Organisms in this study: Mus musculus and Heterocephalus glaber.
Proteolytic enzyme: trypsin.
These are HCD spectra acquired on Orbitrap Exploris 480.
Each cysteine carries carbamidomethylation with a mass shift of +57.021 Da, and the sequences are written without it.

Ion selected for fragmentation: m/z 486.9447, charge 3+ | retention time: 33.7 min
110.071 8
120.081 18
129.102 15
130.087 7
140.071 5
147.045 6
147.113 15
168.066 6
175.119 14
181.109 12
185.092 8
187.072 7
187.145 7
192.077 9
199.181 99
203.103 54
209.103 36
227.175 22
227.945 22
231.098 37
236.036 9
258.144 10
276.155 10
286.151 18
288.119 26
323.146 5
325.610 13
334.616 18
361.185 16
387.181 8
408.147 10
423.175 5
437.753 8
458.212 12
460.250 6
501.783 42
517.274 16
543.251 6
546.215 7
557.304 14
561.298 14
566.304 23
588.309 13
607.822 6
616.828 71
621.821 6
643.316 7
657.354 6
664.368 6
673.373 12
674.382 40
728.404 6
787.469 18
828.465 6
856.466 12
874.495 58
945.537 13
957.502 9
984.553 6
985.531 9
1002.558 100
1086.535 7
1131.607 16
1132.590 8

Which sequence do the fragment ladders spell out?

Precursor neutral mass is 1457.812 Da (m/z 486.9447, charge state 3+).

Series: y; read from: C-terminus; start: water plus a proton (19.018):
y1 147.113: +128.095 = K
y2 276.155: +129.042 = E
y4 561.298: +285.143 = maybe E + R, or V + W; order not shown
y5 674.382: +113.084 = L/I
y6 787.469: +113.087 = L/I
y7 874.495: +87.026 = S
y8 945.537: +71.042 = A
y9 1002.558: +57.021 = G
y10 1131.607: +129.049 = E
Last y -> MH+ (whole peptide): 327.21 = a stretch of undetermined residues

Putting the steps together: [gap 327.21]EGASLL[gap 285.143]EK. This is not a full sequence. Mass does not tell L from I, so L stands for either.

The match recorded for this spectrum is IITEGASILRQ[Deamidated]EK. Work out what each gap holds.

IIT weighs 327.216, for the gap of 327.21.
RQ[Deamidated] weighs 285.144, for the gap of 285.143.
The whole peptide comes to 1457.809 Da, against 1457.812 measured.

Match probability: 0.99
Peak assignments: 1002.56 y9; 199.18 a2; 616.83 y11++; 874.50 y7; 203.10 y3++; 501.78 y9++; 674.38 y5; 231.10 int TE; 288.12 int TEG; 566.30 y10++; 227.18 b2; 286.15 int RQ[Deamidated]; 787.47 y6; 1131.61 y10; 129.10 y1-H2O; 147.11 y1; 557.30 y10-H2O++; 561.30 y4; 945.54 y8; 673.37 y12++; 276.16 y2; 258.14 y2-H2O; 985.53 y9-NH3; 437.75 y7++; 187.07 int EG; 130.09 y1-NH3; 607.82 y11-H2O++; 664.37 y12-H2O++; 984.55 y9-H2O; 657.35 y5-NH3